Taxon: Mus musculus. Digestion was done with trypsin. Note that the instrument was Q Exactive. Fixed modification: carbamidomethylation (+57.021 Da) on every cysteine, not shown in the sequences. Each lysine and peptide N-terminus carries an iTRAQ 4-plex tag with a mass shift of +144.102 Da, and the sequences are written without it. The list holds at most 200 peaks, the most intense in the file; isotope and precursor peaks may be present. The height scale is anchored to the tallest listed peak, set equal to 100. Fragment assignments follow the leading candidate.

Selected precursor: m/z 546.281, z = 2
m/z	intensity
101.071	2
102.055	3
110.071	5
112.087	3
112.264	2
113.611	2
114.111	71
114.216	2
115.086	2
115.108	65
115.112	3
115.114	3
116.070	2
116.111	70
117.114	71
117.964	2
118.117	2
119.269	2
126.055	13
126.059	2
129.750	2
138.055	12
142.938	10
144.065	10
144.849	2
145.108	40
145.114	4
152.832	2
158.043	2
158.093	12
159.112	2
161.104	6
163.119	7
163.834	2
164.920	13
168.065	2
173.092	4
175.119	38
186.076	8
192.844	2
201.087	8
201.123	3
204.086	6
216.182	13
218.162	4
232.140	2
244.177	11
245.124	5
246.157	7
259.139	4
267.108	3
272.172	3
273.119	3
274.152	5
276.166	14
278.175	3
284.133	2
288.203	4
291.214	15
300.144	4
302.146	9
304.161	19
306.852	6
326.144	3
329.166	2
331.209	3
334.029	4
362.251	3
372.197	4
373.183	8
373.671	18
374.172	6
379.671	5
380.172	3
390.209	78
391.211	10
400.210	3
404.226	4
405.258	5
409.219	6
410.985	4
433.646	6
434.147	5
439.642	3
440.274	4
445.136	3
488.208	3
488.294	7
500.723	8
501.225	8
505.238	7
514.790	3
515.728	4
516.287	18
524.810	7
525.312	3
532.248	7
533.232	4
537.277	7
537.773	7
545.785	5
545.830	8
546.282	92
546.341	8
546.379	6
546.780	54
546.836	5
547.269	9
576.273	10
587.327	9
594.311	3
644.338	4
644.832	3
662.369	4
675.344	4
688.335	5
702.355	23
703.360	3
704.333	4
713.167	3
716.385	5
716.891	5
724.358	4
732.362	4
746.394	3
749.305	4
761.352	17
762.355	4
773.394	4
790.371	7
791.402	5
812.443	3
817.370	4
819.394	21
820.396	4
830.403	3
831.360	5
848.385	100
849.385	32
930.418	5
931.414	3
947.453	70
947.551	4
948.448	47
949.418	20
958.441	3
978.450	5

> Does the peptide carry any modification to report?
Yep: deamidation on N6.

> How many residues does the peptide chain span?
It contains 10 residues.

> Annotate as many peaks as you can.
175.12: y1
390.21: y4
505.24: y5
576.27: y6
704.33: y7
761.35: y8
848.39: y9
244.18: b1
331.21: b2
516.29: b4
587.33: b5
702.36: b6
773.39: b7
830.40: b8
158.09: y1-NH3
245.12: y2-NH3
302.15: y3-NH3
372.20: y4-H2O
373.18: y4-NH3
488.21: y5-NH3
831.36: y9-NH3
216.18: a1
488.29: a4
537.28: precursor-H2O²⁺
546.28: precursor²⁺
273.12: int SGQ
101.07: immonium Q
112.09: immonium R-NH3
145.11: cleaved tag
114.11: reporter
115.11: reporter
115.11: reporter
115.11: reporter
116.11: reporter
117.11: reporter
118.12: reporter isotope
391.21: y4 isotope
546.78: precursor²⁺ isotope
703.36: b6 isotope
762.36: y8 isotope
849.39: y9 isotope

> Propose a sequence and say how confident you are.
{"VSGQAN[Deamidated]AGSR": "secure, 99%"}

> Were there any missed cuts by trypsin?
No missed cleavages.